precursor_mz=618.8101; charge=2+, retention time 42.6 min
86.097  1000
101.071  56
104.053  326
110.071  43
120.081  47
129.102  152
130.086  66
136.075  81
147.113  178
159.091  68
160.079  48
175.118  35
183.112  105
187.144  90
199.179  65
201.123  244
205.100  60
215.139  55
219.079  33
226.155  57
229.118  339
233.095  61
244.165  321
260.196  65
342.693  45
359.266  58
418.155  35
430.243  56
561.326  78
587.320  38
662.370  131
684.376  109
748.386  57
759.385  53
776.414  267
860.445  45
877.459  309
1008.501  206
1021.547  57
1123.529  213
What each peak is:
147.11,y1
260.20,y2
359.27,y3
561.33,y5
662.37,y6
776.41,y7
877.46,y8
1008.50,y9
1123.53,y10
229.12,b2
129.10,y1-H2O
130.09,y1-NH3
759.39,y7-NH3
201.12,a2
205.10,MT-CO internal
233.10,MT internal
418.16,NTSD internal
86.10,L/I immonium
104.05,M immonium
Rank 1: IDMTNTSDVIK
ID confidence: 0.99
Other possibilities: -
Chemical formula: C51H89N13O20S; Calculated monoisotopic mass: 1235.6068 Da; Intensity explained: 72%; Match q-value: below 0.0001; Measured neutral mass: 1235.606 Da; Stretches of unproven order: S7-D8

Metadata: Organism: Maribacter sp. MAR_2009_72. Experimental condition: strain: MAR_2009_72 (DSM 29384); material: cells; medium: HaHa_100V with 0.3 g/L casamino acids; treatment: galactose; dose: 2 g/L; time: harvest at OD600 0.25. Proteolytic enzyme: trypsin. Fragmentation: HCD; instrument: Q Exactive HF.